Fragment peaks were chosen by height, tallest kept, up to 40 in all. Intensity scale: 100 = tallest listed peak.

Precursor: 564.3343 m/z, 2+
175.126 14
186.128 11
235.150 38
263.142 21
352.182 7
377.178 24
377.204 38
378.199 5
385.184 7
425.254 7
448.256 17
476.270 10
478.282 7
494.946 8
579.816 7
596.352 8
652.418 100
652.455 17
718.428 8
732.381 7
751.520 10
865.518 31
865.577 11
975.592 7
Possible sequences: {"YVNVPLPVAR": "90%"}
Modified residues: none; Chemical formula: C53H86N14O13; Theoretical neutral mass: 1126.6499 Da; Backbone bonds with an ion: 3 of 9; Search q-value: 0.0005; Observed mass: 1126.654 Da
What each peak is:
235.150: a2
263.142: b2
377.178: b3
425.254: y4-NH3
652.418: y6
865.518: y8

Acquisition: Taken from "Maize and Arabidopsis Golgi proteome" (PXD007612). The study covers Arabidopsis thaliana and Zea mays. Sucrose-gradient flotation centrifugation of membranes, optional free-flow electrophoresis fractionation, acetone precipitation, overnight trypsin digestion; nanoLC on C18 ChromXP trap and analytical columns (120 min) coupled to a TripleTOF 5600 plus. Enzyme: trypsin. Note that the instrument was TripleTOF 5600.